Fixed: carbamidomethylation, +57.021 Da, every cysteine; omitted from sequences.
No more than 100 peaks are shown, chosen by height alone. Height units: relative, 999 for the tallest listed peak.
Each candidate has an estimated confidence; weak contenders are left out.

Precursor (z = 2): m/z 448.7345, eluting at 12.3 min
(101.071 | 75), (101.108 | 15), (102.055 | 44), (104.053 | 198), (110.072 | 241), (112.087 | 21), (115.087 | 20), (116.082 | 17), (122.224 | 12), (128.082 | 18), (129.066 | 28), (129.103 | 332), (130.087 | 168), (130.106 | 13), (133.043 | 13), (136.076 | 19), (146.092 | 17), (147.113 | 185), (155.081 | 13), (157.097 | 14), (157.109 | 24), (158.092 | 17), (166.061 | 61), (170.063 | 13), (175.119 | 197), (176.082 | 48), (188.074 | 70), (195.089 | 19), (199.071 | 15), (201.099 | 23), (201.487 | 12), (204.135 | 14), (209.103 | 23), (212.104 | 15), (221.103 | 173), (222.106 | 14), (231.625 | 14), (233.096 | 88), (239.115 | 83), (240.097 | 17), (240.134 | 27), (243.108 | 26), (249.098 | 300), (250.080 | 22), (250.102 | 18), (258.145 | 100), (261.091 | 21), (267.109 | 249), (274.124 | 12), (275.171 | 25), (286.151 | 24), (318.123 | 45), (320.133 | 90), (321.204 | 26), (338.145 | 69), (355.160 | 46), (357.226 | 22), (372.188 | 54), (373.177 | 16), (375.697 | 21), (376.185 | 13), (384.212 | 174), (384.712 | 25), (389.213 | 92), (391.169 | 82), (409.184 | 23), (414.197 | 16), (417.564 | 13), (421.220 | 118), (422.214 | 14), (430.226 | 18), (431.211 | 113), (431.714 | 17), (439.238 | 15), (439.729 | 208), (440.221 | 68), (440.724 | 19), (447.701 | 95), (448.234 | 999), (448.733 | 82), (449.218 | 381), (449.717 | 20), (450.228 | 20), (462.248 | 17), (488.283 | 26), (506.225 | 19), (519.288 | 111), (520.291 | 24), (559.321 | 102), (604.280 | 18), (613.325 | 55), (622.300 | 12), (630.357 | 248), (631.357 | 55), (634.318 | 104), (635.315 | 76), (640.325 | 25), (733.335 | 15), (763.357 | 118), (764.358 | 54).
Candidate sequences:
* EHAAVNQK (0.99)
Modifications: none; Monoisotopic mass: 895.4512 Da; Intensity explained: 47%
Assignments: Q immonium (101.071), K immonium (101.108), a1 (102.055), H immonium (110.072), y1-H2O (129.103), y1-NH3 (130.087), y1-H2O 13C (130.106), y1 (147.113), int(HA) (209.103), a2 (239.115), int(NQ) (243.108), b2-H2O (249.098), b2-H2O 13C (250.102), y2-NH3 (258.145), b2 (267.109), y2 (275.171), b3-H2O (320.133), b3 (338.145), y3-NH3 (372.188), y7-NH3²⁺ (375.697), y7²⁺ (384.212), y7²⁺ 13C (384.712), y3 (389.213), b4-H2O (391.169), b4 (409.184), prec-H2O²⁺ (439.729), prec-NH3²⁺ (440.221), prec-NH3²⁺ 13C (440.724), prec²⁺ (448.733), y4 (488.283), y5 (559.321), b6-H2O (604.280), y6-NH3 (613.325), b6 (622.300), y6 (630.357), y6 13C (631.357), b7-NH3 (733.335)

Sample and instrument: The sample was obtained from Homo sapiens. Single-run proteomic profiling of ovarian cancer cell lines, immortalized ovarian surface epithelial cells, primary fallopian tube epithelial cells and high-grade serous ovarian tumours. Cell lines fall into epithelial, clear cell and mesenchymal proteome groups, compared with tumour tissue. Conditions of this sample: material: cell line; strain: TOV112DR. Cleavage enzyme: trypsin. The fragmentation method was HCD.